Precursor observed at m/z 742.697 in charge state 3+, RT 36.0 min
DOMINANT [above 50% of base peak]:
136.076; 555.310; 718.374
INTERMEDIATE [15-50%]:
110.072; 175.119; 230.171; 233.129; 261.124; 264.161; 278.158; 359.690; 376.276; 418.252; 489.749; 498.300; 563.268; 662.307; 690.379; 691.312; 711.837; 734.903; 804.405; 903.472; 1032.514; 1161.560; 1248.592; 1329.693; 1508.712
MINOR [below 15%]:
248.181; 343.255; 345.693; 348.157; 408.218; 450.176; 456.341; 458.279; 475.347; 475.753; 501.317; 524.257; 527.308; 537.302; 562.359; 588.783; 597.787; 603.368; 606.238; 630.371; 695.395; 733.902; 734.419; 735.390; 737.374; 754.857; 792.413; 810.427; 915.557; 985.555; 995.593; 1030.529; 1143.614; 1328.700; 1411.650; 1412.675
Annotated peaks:
175.119	y(1)+ +R
450.176	y(3)+ +C(+57.02)D
804.405	y(6)+ +LQL
903.472	y(7)+ +V
1032.514	y(8)+ +E
1161.560	y(9)+ +E
1248.592	y(10)+ +S
1411.650	y(11)+ +Y
1508.712	y(12)+ +P
754.857	y(12)++
418.252	b(2)+ +(+229.16)-TS
555.310	b(3)+ +H
278.158	b(3)++
718.374	b(4)+ +Y
359.690	b(4)++
408.218	b(5)++ +P
489.749	b(6)++ +Y
597.787	b(8)++ +SE
662.307	b(9)++ +E
711.837	b(10)++ +V
537.302	b(3)-H2O+
524.257	b(7)-H2O++
588.783	b(8)-H2O++
690.379	a(4)+
233.129	internal-YP-CO
261.124	internal-YP
348.157	internal-PYS
606.238	internal-PYSEE
110.072	Imm-H
136.076	Imm-Y
230.171	cleaved tag
First choice: (+229.16)-TSHYPYSEEVLQLC(+57.02)DR
Assignment confidence: 99%
Modified residues: a TMT 6/10/11-plex tag on the N-terminus and carbamidomethylation on C14 | Calculated mass: 2225.0626 Da | Matched intensity: 67% | Bond coverage: 11 of 15 | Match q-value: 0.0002
Probable co-eluting peptide: (+229.16)-LLASAGQDNIVR, charge 2, m/z 743.44; its peaks: b(2)+ 456.341, y(4)+ 501.317, b(8)+ 985.555, y(10)+ 1030.529, y(11)+ 1143.614

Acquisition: The sample derives from Rattus norvegicus. Sample details: material: adenohypophysis; multiplexed conditions: negative control and GnRH (gonadorelin) treated. The proteins underwent trypsin digestion. Mass spectrometer Q Exactive HF, fragmentation HCD.